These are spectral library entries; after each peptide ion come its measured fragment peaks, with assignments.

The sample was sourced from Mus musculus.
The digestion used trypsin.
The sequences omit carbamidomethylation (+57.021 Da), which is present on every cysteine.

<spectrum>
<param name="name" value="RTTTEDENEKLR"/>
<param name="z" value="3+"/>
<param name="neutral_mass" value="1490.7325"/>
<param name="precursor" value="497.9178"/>
<mz>102.055 110.072 129.102 130.049 130.086 136.075 147.112 157.108 158.092 175.119 185.164 209.140 217.080 226.082 227.065 240.133 245.076 251.150 264.167 288.203 302.120 321.681 330.194 341.192 359.202 377.198 385.710 386.206 394.715 416.222 416.297 432.257 442.242 452.229 460.252 476.246 491.915 527.329 543.260 545.263 545.341 561.296 589.293 632.332 634.283 642.359 647.318 659.386 686.309 687.293 704.321 704.462 753.391 771.394 782.310 788.426 805.367 833.367 886.421 903.451 947.402 1032.510 1048.457 1076.456</mz>
<intensity>597 240 427 47 63 59 105 60 56 438 114 47 46 49 73 71 91 135 76 387 49 73 114 49 173 57 326 70 203 101 343 49 196 119 325 63 181 107 46 48 416 123 404 88 53 213 46 383 107 69 999 48 82 84 58 113 118 294 67 131 152 47 50 55</intensity>
<label>"imm E" "" "" "" "" "" "" "y1-H2O+" "y1-NH3+" "y1+" "" "" "internal ED-CO" "" "internal ED-H2O" "" "internal ED" "" "y4-H2O++" "y2+" "" "y5-NH3++" "y5++" "b3-H2O+" "b3+" "" "y6-H2O++" "y6-NH3++" "y6++" "" "y3+" "a4+" "b4-H2O+" "y7++" "b4+" "" "precursor-H2O+++" "y4-H2O+" "" "" "y4+" "a5+" "b5+" "" "" "y5-NH3+" "" "y5+" "b6-H2O+" "b6-NH3+" "b6+" "" "" "y6-NH3+" "" "y6+" "a7+" "b7+" "y7-NH3+" "y7+" "b8+" "y8+" "a9+" "b9+"</label>
</spectrum>
Confidence: 99%

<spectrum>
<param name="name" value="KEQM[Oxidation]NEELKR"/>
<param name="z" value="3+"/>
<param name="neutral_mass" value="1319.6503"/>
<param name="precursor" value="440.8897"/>
<mz>101.071 102.055 110.072 115.050 129.102 130.086 131.081 141.102 143.117 147.113 157.061 159.112 167.081 175.071 175.119 185.091 186.124 195.075 198.123 203.065 208.652 213.123 218.150 226.118 230.148 240.096 240.132 264.168 303.216 328.690 356.228 368.192 386.202 408.207 413.882 416.297 418.883 419.234 419.560 420.209 429.210 432.200 435.213 468.237 469.239 491.258 491.749 523.256 523.750 527.332 531.243 545.339 547.271 548.263 555.779 560.283 583.282 587.784 617.793 656.385 674.378 764.339 788.420 877.422</mz>
<intensity>116 418 277 103 999 169 115 133 72 249 320 63 125 204 533 64 77 66 139 160 146 72 325 288 66 111 89 113 235 92 76 75 88 75 288 381 66 63 296 145 64 66 230 72 82 110 163 213 137 76 90 413 67 69 157 112 64 67 92 94 169 188 74 157</intensity>
<label>"imm Q" "imm E" "" "" "" "" "" "" "" "" "" "" "" "" "y1+" "b3-NH3++" "" "" "" "" "y3++" "" "" "" "a2+" "" "b2-H2O+" "y4-H2O++" "y2+" "y5-H2O++" "" "b3-H2O+" "b3+" "" "" "y3+" "" "" "precursor-CH4SO+++" "" "" "" "precursor-NH3+++" "y7++" "b4-CH4SO+" "" "" "y8-H2O++" "y8-NH3++" "y4-H2O+" "" "y4+" "" "" "" "" "b5-CH4SO+" "y9-H2O++" "" "" "y5+" "" "y6+" ""</label>
</spectrum>
Confidence: 99%

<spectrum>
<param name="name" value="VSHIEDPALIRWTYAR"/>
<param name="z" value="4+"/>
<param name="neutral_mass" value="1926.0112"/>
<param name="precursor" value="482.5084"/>
<mz>102.055 110.072 115.087 116.071 120.081 129.102 130.066 130.086 136.076 141.102 147.113 157.134 158.092 159.091 169.097 169.133 175.119 183.149 185.128 199.180 201.123 213.086 215.139 225.098 229.119 233.164 245.077 246.155 251.102 251.150 306.155 324.166 338.180 341.163 383.275 389.692 416.241 426.727 437.249 467.225 495.219 510.270 539.811 566.293 575.330 582.250 599.323 610.321 623.856 631.354 635.321 663.312 681.318 681.872 696.344 719.377 745.893 746.393 778.367 802.430 802.935 835.418 849.404 948.508</mz>
<intensity>49 204 38 66 225 155 51 40 163 53 71 53 44 57 58 37 202 114 34 67 51 39 33 180 34 49 47 30 123 35 67 205 71 89 30 43 91 50 89 52 93 38 999 64 523 120 34 32 431 41 33 66 399 31 100 30 45 52 44 35 44 67 52 32</intensity>
<label>"imm E" "imm H" "" "" "" "" "" "" "imm Y" "" "" "internal AL-CO" "y1-NH3+" "imm W" "b2-H2O+" "" "y1+" "" "internal AL" "" "" "internal DP" "" "internal SH" "" "" "internal ED" "y2+" "" "internal HI" "b3-H2O+" "b3+" "internal SHI" "b6++" "internal LIR" "b7++" "y10+++" "y6++" "b4+" "internal SHIE" "internal HIED" "y4+" "y8++" "b5+" "y9++" "" "" "" "y10++" "" "" "b6-H2O+" "b6+" "" "y5+" "" "y12++" "y12++ 13C" "b7+" "y13++" "y13++ 13C" "y6-NH3+" "b8+" "y7-NH3+"</label>
</spectrum>
Confidence: 99%

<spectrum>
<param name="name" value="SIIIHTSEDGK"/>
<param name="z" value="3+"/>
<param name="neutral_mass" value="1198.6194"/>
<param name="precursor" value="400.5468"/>
<mz>102.055 104.053 110.072 114.055 115.050 120.081 128.107 129.102 130.086 136.076 139.086 147.113 158.091 173.128 175.119 181.097 183.148 185.092 199.108 199.180 201.123 204.134 208.108 213.087 227.176 230.077 244.165 248.160 251.150 272.172 275.171 326.172 343.695 344.187 356.725 362.204 364.234 371.240 378.169 387.174 413.138 434.658 443.720 464.660 474.256 475.288 484.323 500.260 521.699 534.697 535.230 536.183 541.308 543.711 570.216 571.357 590.315 601.365 615.390 636.283 669.367 686.388 687.367 773.343</mz>
<intensity>82 146 329 64 66 113 78 749 166 84 55 232 57 999 312 116 76 67 61 223 113 239 94 142 69 54 58 111 56 169 54 78 121 983 97 140 69 202 146 252 289 148 54 131 91 154 135 66 56 68 84 63 74 76 77 149 293 86 61 178 76 63 668 169</intensity>
<label>"imm E" "" "imm H" "" "" "" "" "y1-H2O+" "y1-NH3+" "" "" "y1+" "" "a2+" "" "" "" "" "" "" "b2+" "y2+" "" "" "" "" "" "" "" "" "" "" "" "" "" "" "internal IIH" "" "y7-H2O++" "y7++" "" "" "y8++" "" "" "" "" "y9++" "" "" "" "" "" "" "" "" "" "" "" "y6+" "" "" "" "y7+"</label>
</spectrum>
Confidence: 99%

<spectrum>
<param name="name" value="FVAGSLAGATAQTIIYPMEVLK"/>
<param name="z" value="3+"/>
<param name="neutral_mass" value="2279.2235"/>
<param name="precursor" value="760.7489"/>
<mz>101.071 110.072 120.081 129.102 136.076 147.113 175.119 187.144 199.181 200.102 212.103 215.139 219.149 227.175 228.134 230.115 235.144 247.144 249.159 260.197 263.138 277.154 278.113 283.140 301.150 318.181 358.142 358.704 359.265 429.214 457.210 462.225 464.748 488.311 521.204 557.310 570.295 579.302 611.316 620.267 628.347 646.355 682.344 711.362 716.401 733.360 747.354 774.413 804.372 846.435 857.455 874.425 875.445 879.464 911.456 917.455 928.481 946.510 973.492 992.548 1105.631 1157.602 1206.680 1250.597</mz>
<intensity>123 81 895 227 760 166 81 107 216 89 150 104 862 133 77 81 146 493 131 102 85 76 88 140 112 125 316 79 118 117 343 77 76 83 95 88 178 81 109 91 83 120 116 123 999 162 97 131 311 99 117 193 164 754 87 200 85 82 254 705 172 105 184 149</intensity>
<label>"imm Q" "" "imm F" "y1-H2O+" "imm Y" "y1+" "" "internal TI-CO" "internal II-CO" "internal AQ" "internal QT-H2O" "internal TI" "a2+" "internal II" "internal VAG" "internal QT" "" "b2+" "internal IY-CO" "y2+" "" "internal IY" "" "internal TAQ-H2O" "internal TAQ" "b3+" "internal PME" "y6++" "y3+" "" "internal PMEV" "" "" "y4+" "internal YPME" "b6-H2O+" "internal PMEVL" "" "" "" "b7-H2O+" "b7+" "" "" "y6+" "" "" "b9+" "" "" "b10-H2O+" "" "" "y7+" "" "" "b11-H2O+" "" "" "y8+" "y9+" "b13-H2O+" "y10+" ""</label>
</spectrum>
Confidence: 99%

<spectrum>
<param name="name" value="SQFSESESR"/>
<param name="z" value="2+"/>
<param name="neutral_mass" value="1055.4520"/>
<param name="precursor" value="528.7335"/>
<mz>101.071 102.055 105.066 110.071 120.081 129.102 133.042 136.076 141.102 147.112 159.113 165.069 171.076 175.119 181.060 181.097 187.107 189.086 199.070 212.102 216.098 226.119 240.097 251.150 258.107 262.150 323.171 324.101 332.159 334.138 339.165 340.198 342.177 349.702 357.176 359.203 400.225 417.214 478.227 480.242 487.298 493.575 493.904 502.224 520.237 537.268 561.770 589.261 601.341 607.265 611.297 625.338 646.315 654.818 681.368 694.298 698.269 698.393 799.440 841.370 942.458 952.411 959.472 960.460</mz>
<intensity>72 54 228 112 59 216 85 386 122 59 155 57 999 258 107 112 53 284 63 97 328 53 54 59 88 107 58 63 88 79 63 79 50 183 61 437 99 60 97 60 86 139 87 88 57 63 216 55 142 59 50 159 55 96 55 270 57 645 164 533 66 77 233 58</intensity>
<label>"imm Q" "imm E" "" "" "imm F" "" "" "" "" "" "" "" "" "y1+" "" "" "" "" "b2-NH3+" "" "b2+" "" "" "" "" "y2+" "" "" "" "" "" "" "" "" "" "" "" "" "y4+" "" "" "" "" "" "" "" "" "y5-H2O+" "" "y5+" "" "" "" "" "" "y6+" "" "" "" "y7+" "" "y8-NH3+" "" ""</label>
</spectrum>
Confidence: 99%